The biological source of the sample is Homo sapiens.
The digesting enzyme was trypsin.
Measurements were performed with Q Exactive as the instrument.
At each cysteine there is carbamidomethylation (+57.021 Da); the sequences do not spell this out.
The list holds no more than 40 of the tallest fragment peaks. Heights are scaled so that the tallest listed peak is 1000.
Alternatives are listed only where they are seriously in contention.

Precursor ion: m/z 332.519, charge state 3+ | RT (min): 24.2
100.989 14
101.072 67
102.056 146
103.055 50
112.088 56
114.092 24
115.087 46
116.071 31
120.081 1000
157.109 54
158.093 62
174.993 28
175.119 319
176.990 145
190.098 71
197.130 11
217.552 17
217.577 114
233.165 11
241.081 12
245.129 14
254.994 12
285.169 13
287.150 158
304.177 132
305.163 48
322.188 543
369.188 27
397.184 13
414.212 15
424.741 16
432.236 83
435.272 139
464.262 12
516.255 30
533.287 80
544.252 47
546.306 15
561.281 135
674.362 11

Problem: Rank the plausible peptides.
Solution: FRQELFR - 0.99

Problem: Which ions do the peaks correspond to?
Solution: 101.07: immonium Q; 102.06: immonium E; 112.09: immonium R-NH3; 120.08: immonium F; 157.11: y1-H2O; 158.09: y1-NH3; 175.12: y1; 285.17: RQ internal; 287.15: b2-NH3; 304.18: b2; 305.16: y2-NH3; 322.19: y2; 414.21: RQE internal; 424.74: y6²⁺; 432.24: b3; 435.27: y3; 533.29: a4; 544.25: b4-NH3; 546.31: y4-H2O; 561.28: b4; 674.36: b5

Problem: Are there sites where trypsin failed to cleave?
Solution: Count: 1. Location: after R2.